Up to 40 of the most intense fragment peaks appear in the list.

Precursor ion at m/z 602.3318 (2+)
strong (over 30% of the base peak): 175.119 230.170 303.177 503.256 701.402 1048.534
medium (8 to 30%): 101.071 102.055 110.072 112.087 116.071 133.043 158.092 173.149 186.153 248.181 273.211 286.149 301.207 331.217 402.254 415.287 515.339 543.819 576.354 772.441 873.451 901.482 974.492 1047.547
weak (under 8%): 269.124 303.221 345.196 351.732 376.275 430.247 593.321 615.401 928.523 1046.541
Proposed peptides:
* (+229.16)-TAIADAEQR (99%)
Explained intensity: 64%
Bond coverage: 7 of 8
Observed mass: 1202.649 Da
Order taken from the database: A4-D5
Peak labels: 101.071 (Imm-Q), 102.055 (Imm-E), 112.087 (Imm-R-NH3), 158.092 (y1-NH3), 175.119 (y1), 230.170 (tag ion), 286.149 (y2-NH3), 303.177 (y2), 303.221 (a1), 331.217 (b1), 402.254 (b2), 503.256 (y4), 515.339 (b3), 593.321 (precursor-H2O^2), 701.402 (b5), 772.441 (b6), 901.482 (b7)

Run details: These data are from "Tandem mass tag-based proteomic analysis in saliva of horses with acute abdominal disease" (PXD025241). The sample was sourced from Equus caballus. The study asks how the salivary proteome of horses changes with acute abdominal disease, to find possible biomarkers. Saliva from diseased horses and healthy horses was labelled with TMT 6-plex and run in multiplexed sets, each containing a pooled internal standard. Recorded for this sample: material: saliva; mixed conditions: acute abdominal disease and healthy horses with pooled internal standard. The proteins had been digested by trypsin. The instrument in this experiment was Q Exactive Plus.